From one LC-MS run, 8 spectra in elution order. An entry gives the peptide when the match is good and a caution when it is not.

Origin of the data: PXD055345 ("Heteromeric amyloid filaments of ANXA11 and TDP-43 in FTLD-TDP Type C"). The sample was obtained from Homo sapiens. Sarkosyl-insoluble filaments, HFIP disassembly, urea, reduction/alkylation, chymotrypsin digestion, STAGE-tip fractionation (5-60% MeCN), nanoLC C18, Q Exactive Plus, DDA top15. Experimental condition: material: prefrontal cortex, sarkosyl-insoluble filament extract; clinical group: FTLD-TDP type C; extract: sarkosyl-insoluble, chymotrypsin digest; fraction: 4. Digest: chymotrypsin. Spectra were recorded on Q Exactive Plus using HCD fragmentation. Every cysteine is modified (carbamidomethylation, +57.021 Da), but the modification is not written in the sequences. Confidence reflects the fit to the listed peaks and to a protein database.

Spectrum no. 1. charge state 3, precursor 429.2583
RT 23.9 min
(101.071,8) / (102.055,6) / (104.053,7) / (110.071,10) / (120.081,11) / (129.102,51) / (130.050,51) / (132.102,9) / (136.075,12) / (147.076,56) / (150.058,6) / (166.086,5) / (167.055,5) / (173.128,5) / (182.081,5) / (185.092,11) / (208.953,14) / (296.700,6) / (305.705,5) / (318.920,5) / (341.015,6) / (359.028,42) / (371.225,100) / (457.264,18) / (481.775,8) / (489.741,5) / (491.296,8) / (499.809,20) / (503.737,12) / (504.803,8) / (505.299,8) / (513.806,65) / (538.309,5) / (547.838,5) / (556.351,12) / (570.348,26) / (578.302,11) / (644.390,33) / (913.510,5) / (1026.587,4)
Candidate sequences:
  KQRKTAAELLQ (probable)
Peak labels: 147.076 y1 +Q; 457.264 b8(2+); 513.806 b9(2+) +L; 570.348 b10(2+) +L; 130.050 y1-17; 120.081 b2-18(2+); 504.803 b9-18(2+); 101.071 immonium Q; 102.055 immonium E

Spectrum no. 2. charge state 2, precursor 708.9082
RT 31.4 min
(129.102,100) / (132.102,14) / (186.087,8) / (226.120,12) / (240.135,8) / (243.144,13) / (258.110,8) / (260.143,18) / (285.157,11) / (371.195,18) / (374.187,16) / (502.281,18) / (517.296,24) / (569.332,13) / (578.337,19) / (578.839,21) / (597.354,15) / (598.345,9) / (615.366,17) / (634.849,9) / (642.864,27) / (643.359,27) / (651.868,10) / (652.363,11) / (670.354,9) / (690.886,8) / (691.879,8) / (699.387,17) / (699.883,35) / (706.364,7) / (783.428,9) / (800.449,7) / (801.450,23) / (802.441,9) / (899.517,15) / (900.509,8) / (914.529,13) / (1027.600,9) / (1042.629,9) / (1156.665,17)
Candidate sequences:
  MKNKIGQVKQEL selected as M+1 (confident)
Peak labels: 132.102 y1 +L; 517.296 y4 +KQE; 801.450 y7 +GQV; 914.529 y8 +I; 1042.629 y9 +K; 1156.665 y10 +N; 578.839 y10(2+); 260.143 b2 +MK; 374.187 b3 +N; 502.281 b4 +K; 615.366 b5 +I; 800.449 b7 +GQ; 899.517 b8 +V; 1027.600 b9 +K; 578.337 b10(2+) +Q; 642.864 b11(2+) +E; 371.195 y3-18; 597.354 b5-18; 598.345 b5-17; 783.428 b7-17; 569.332 b10-18(2+); 699.883 prec-17(2+); 186.087 GQ internal; 243.144 KN internal; 258.110 QE internal; 285.157 GQV internal

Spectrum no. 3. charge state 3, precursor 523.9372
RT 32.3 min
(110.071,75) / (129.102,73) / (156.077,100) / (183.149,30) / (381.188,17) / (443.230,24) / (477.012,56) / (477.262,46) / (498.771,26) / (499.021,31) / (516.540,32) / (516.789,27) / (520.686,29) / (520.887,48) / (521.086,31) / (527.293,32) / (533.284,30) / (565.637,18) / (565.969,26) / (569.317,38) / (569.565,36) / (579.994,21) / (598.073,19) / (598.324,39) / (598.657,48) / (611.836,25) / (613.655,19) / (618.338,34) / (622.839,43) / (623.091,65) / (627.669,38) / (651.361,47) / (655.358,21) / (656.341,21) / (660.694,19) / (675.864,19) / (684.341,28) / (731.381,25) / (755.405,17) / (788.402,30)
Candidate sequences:
  QRQPSSPGPTPRNF selected as M+1 (probable)
Peak labels: 533.284 y4; 731.381 y6 +PT; 788.402 y7 +G; 443.230 y8(2+) +P; 684.341 b6; 656.341 a6

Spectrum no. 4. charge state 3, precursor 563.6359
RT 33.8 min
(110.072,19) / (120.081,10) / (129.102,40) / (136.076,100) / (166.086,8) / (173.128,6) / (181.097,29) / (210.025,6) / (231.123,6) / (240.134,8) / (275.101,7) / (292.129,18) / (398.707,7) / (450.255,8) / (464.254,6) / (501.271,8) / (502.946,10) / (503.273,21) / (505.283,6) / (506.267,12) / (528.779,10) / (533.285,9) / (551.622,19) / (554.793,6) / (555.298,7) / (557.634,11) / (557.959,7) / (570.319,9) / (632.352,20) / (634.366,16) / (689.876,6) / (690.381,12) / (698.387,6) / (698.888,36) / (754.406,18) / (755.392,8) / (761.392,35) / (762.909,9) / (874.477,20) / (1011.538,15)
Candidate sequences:
  YQEKKHLEVARTW selected as M+1 (confident)
Peak labels: 533.285 y4; 632.352 y5 +V; 761.392 y6 +E; 874.477 y7 +L; 1011.538 y8 +H; 506.267 y8(2+); 570.319 y9(2+) +K; 634.366 y10(2+) +K; 698.888 y11(2+) +E; 762.909 y12(2+) +Q; 292.129 b2 +YQ; 464.254 b7(2+); 528.779 b8(2+) +E; 689.876 y11-18(2+); 690.381 y11-17(2+); 754.406 y12-17(2+); 275.101 b2-17; 398.707 b6-18(2+); 110.072 immonium H; 136.076 immonium Y

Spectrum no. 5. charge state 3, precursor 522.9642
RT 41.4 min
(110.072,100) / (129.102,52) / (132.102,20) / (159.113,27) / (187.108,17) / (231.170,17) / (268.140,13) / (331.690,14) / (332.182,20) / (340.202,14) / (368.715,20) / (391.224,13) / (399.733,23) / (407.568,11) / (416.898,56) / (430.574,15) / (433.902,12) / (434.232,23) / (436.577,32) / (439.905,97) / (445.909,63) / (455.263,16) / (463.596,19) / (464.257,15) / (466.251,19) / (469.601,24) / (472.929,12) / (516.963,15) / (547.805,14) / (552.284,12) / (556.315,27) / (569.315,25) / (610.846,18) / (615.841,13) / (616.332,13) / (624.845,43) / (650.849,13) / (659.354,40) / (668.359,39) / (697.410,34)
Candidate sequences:
  QRLGNKTEIAHSVL selected as M+1 (confident)
Peak labels: 132.102 y1 +L; 231.170 y2 +V; 569.315 b5; 697.410 b6 +K; 399.733 b7(2+) +T; 464.257 b8(2+) +E; 556.315 b10(2+) +IA; 624.845 b11(2+) +H; 668.359 b12(2+) +S; 268.140 b2-17; 552.284 b5-17; 340.202 b6-18(2+); 391.224 b7-17(2+); 547.805 b10-17(2+); 615.841 b11-18(2+); 616.332 b11-17(2+); 659.354 b12-18(2+); 159.113 SV-28 internal; 187.108 SV internal; 110.072 immonium H

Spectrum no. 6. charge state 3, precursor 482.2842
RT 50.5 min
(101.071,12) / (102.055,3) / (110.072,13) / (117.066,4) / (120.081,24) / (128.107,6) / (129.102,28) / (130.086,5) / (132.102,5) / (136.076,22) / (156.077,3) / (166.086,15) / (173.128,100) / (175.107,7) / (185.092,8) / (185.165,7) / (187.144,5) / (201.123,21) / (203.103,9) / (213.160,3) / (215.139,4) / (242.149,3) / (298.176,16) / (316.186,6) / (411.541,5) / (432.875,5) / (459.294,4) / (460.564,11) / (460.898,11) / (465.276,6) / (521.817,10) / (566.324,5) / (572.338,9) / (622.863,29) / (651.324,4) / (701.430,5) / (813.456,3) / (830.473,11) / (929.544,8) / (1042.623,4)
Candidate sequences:
  TVTTLVENKKAQL (confident)
Peak labels: 132.102 y1 +L; 459.294 y4 +KAQ; 701.430 y6 +NK; 830.473 y7 +E; 929.544 y8 +V; 465.276 y8(2+); 1042.623 y9 +L; 521.817 y9(2+); 572.338 y10(2+) +T; 622.863 y11(2+) +T; 201.123 b2 +TV; 242.149 y2-18; 173.128 a2; 175.107 TT-28 internal; 185.092 TT-18 internal; 185.165 LV-28 internal; 187.144 TL-28 internal; 203.103 TT internal; 213.160 LV internal; 215.139 TL internal; 298.176 TTL-18 internal; 316.186 TTL internal; 101.071 immonium Q; 102.055 immonium E

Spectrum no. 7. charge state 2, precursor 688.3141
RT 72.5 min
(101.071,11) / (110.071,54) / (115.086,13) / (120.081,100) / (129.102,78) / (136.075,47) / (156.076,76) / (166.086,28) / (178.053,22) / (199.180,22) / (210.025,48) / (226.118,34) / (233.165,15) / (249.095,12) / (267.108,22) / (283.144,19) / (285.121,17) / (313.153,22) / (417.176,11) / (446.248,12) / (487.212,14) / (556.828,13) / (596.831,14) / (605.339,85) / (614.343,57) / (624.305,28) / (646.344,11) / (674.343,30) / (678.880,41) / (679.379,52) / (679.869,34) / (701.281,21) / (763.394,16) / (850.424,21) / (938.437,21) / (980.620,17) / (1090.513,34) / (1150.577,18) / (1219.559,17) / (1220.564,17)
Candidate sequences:
  ARAFPMPGFDEH selected as M+1 (likely)
Peak labels: 156.076 y1 +H; 285.121 y2 +E; 701.281 y6; 446.248 b4; 674.343 b6 +PM; 1090.513 b10; 1219.559 b11 +E; 267.108 y2-18; 646.344 a6; 417.176 PGFD internal; 110.071 immonium H; 120.081 immonium F; 1220.564 b11 iso1

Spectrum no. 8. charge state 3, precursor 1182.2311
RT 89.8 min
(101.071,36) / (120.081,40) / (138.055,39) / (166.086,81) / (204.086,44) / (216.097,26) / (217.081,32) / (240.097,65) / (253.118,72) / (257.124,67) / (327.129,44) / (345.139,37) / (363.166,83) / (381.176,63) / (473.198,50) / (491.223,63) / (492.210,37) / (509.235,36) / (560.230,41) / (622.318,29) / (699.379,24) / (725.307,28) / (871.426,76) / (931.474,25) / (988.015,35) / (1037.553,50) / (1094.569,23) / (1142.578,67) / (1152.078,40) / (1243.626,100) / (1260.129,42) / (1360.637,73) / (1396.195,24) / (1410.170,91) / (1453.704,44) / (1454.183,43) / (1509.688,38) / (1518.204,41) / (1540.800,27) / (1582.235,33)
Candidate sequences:
  SSPARSLGDTGITPLSPSHIVNDTDSNVSEQQSF selected as M+1 (confident)
Peak labels: 166.086 y1 +F; 253.118 y2 +S; 381.176 y3 +Q; 509.235 y4 +Q; 725.307 y6 +SE; 699.379 b7; 871.426 b9 +GD; 1142.578 b12 +TGI; 1243.626 b13 +T; 622.318 b13(2+); 1540.800 b16 +PLS; 931.474 b19(2+) +PSH; 988.015 b20(2+) +I; 1037.553 b21(2+) +V; 1094.569 b22(2+) +N; 1152.078 b23(2+) +D; 1260.129 b25(2+) +TD; 1360.637 b27(2+) +SN; 1410.170 b28(2+) +V; 1453.704 b29(2+) +S; 1582.235 b31(2+) +EQ; 363.166 y3-18; 491.223 y4-18; 492.210 y4-17; 216.097 QS internal; 217.081 DT internal; 257.124 QQ internal; 327.129 SEQ-18 internal; 345.139 SEQ internal; 473.198 SEQQ internal; 101.071 immonium Q; 120.081 immonium F